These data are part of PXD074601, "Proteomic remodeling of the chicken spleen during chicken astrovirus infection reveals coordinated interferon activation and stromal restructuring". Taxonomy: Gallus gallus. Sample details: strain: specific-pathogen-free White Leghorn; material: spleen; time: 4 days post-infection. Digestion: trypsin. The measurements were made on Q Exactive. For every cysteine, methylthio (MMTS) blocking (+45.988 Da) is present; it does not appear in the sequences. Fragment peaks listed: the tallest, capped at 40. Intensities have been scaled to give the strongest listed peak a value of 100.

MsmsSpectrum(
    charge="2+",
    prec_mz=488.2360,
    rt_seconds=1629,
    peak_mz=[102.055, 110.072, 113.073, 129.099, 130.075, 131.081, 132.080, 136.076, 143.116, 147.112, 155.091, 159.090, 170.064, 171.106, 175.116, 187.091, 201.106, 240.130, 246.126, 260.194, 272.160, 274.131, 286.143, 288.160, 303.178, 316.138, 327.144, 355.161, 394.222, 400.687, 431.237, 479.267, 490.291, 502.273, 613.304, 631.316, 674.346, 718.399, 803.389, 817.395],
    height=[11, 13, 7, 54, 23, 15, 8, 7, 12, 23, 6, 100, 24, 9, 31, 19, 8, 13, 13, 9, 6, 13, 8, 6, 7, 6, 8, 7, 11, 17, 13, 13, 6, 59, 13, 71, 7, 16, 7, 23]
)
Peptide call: ASWEAQQR - near certain
Modified residues: none
Theoretical neutral mass: 974.4570 Da
Explained intensity: 51%
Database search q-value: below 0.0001
Observed mass: 974.457 Da
Residues whose order the peaks leave open: A1-S2
Peaks accounted for: imm. E = 102.055, a2 = 131.081, imm. W = 159.090, y1 = 175.116, y2 = 303.178, b3-H2O = 327.144, y6-NH3++ = 400.687, y3 = 431.237, y4 = 502.273, y5-H2O = 613.304, y5 = 631.316, y6 = 817.395